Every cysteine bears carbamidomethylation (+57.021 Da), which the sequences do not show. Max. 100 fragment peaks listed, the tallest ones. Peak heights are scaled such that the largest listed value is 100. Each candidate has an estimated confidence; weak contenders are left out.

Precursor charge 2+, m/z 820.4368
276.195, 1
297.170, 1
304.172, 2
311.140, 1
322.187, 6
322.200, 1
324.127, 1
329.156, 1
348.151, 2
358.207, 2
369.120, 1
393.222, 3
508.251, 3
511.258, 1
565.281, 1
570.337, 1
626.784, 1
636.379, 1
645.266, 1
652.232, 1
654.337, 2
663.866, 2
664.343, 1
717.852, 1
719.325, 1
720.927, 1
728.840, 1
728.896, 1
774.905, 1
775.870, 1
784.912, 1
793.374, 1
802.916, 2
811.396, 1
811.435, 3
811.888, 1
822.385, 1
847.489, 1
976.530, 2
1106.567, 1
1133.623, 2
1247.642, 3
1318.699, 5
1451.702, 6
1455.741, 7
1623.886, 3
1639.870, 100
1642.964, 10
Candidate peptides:
  ALHAN[Deamidated]GVEILSTGGTAK [confident, 99%]
Mods: deamidation on N5
Molecular formula: C70H118N20O25
Explained intensity: 73%
Backbone bonds with an ion: 9 of 16
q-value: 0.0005
Protein match: Bifunctional purine biosynthesis protein PurH (purH, Q57B71)
Explained peaks:
mz,ion
1639.870,p
1455.741,y15
322.187,b3
1318.699,y14
393.222,b4
508.251,b5
811.435,p-H2O++
1247.642,y13
976.530,y10
304.172,b3-H2O
358.207,y4-H2O
793.374,b8
847.489,y9
324.127,int. HAN[Deamidated]
565.281,b6
664.343,b7
1106.567,b11
784.912,y16++

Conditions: Sample: Brucella abortus. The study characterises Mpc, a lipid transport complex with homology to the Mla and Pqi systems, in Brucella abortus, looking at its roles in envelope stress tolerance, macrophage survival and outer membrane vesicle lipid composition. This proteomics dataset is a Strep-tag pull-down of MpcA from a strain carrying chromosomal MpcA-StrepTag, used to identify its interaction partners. Sample details: material: cell lysate; extract: Strep-tag affinity pull-down of MpcA (MagStrep XT beads). Peptides were produced with trypsin as the protease. Acquisition instrument: timsTOF Pro.